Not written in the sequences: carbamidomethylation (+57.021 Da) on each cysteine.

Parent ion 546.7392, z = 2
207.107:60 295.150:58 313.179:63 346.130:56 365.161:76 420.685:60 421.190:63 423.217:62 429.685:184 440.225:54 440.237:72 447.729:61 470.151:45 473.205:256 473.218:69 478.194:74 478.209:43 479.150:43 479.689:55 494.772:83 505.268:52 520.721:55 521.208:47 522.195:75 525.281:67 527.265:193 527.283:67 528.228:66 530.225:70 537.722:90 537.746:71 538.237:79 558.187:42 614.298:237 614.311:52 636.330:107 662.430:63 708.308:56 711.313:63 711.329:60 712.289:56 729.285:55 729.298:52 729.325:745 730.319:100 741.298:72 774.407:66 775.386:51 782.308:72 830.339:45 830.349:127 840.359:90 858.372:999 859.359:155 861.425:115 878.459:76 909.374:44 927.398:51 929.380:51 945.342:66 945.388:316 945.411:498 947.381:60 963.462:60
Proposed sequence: FSEDSSQHR (confident, 99%)
PTMs: none
Monoisotopic mass: 1091.4632 Da
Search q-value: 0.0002
Organism: Candidatus Lokiarchaeum
Neutral mass: 1091.464 Da
Fragment matches: 858.37 [y7], 729.33 [y6], 945.41 [y8], 473.21 [y8 2+], 614.30 [y5], 527.27 [y4], 429.69 [y7 2+], 840.36 [y7-H2O], 365.16 [y6 2+], 440.24 [y3], 421.19 [y7-H2O 2+ isotope], 711.31 [y6-H2O], 423.22 [y3-NH3], 420.69 [y7-H2O 2+], 295.15 [y2-NH3], 712.29 [y6-NH3], 927.40 [y8-H2O]

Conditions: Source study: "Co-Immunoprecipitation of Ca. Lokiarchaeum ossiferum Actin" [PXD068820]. This sample is of Candidatus Lokiarchaeum ossiferum origin. Sample conditions: material: formaldehyde-crosslinked cell lysate; treatment: IgG beads (control); extract: immunoprecipitation, on-bead digest. Digestion was done with trypsin. Data were collected on timsTOF HT.